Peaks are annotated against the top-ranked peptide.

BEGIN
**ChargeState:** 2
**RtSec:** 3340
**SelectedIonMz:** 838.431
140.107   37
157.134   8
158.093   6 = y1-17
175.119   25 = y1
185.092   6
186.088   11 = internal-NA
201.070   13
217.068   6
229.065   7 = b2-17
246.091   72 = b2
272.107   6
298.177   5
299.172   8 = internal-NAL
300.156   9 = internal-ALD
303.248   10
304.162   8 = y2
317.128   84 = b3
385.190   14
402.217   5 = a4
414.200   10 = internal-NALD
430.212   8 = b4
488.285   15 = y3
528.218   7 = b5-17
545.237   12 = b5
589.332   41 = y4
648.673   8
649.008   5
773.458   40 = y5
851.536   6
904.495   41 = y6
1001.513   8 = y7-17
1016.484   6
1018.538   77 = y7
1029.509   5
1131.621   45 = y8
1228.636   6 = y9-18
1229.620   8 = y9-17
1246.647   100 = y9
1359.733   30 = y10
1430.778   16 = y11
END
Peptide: MNALDLNMK[Propionyl]TK[Propionyl]ER - highly likely
PTMs: propionylation on K9 and propionylation on K11 | Elemental formula: C70H122N20O23S2 | Matched intensity: 84% | Protein's organism: Homo sapiens | Stretches of unproven order: M1-N2

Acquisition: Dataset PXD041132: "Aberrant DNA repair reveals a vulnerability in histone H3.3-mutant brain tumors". The material is from Homo sapiens. Experimental condition: strain: U2OS; material: cells (histone gel bands from total extract). The digest was prepared with trypsin. These are HCD spectra acquired on Q Exactive HF.